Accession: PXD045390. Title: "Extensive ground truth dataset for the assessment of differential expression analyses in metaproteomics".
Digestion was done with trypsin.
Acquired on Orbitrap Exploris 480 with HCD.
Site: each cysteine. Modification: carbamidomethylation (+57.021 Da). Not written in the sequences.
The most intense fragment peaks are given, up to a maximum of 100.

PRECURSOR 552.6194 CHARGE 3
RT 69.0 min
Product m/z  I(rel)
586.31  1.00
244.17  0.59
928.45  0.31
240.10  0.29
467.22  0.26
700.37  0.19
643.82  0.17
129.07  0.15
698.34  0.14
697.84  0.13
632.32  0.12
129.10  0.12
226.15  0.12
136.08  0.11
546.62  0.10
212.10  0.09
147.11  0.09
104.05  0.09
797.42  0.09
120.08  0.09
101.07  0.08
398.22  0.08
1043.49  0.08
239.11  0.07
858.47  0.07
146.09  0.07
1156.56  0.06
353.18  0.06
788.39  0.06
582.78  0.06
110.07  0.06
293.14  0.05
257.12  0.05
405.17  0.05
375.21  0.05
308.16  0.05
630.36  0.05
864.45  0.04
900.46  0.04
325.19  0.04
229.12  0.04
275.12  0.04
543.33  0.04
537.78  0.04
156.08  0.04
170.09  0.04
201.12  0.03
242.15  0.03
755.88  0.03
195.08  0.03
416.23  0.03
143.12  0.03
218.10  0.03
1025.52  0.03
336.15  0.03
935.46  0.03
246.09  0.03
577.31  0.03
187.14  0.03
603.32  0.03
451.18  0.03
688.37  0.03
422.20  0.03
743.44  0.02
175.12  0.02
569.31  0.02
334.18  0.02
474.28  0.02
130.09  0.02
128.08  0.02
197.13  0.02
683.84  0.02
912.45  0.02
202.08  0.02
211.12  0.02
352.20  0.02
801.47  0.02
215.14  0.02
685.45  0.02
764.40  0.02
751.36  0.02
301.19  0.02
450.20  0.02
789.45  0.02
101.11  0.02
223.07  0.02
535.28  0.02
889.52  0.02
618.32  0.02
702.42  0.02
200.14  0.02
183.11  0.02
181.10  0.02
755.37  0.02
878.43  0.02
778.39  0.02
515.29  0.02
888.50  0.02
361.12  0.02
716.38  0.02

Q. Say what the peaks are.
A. 586.31 -> y10 2+ | 244.17 -> y2 | 240.10 -> b2-NH3 | 467.22 -> b4-H2O | 700.37 -> y12 2+ | 643.82 -> y11 2+ | 698.34 -> internal PSLRDE | 697.84 -> b12-H2O 2+ | 632.32 -> b11-H2O 2+ | 129.10 -> y1-H2O | 226.15 -> y2-H2O | 546.62 -> parent-H2O 3+ | 147.11 -> y1 | 104.05 -> M immonium | 101.07 -> a1 | 239.11 -> b2-H2O | 353.18 -> b3-NH3 | 582.78 -> b10-H2O 2+ | 257.12 -> b2 | 375.21 -> y3 | 229.12 -> internal LD | 537.78 -> y9 2+ | 201.12 -> internal SL | 242.15 -> internal QL | 755.88 -> y13-NH3 2+ | 577.31 -> y10-H2O 2+ | 603.32 -> y5 | 569.31 -> internal PSLRD | 474.28 -> y4 | 130.09 -> y1-NH3 | 352.20 -> b3-H2O | 764.40 -> y13 2+ | 101.11 -> K immonium | 183.11 -> internal SL-H2O | 755.37 -> b13 2+

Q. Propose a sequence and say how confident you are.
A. QQLDPSLRDEVMPK
ID confidence: very strong
Likely co-fragmented peptide: NMDLSPTGIR (2+, m/z 552.28): 175.12 -> y1 | 246.09 -> b2 | 361.12 -> b3 | 543.33 -> y5 | 630.36 -> y6 | 743.44 -> y7 | 858.47 -> y8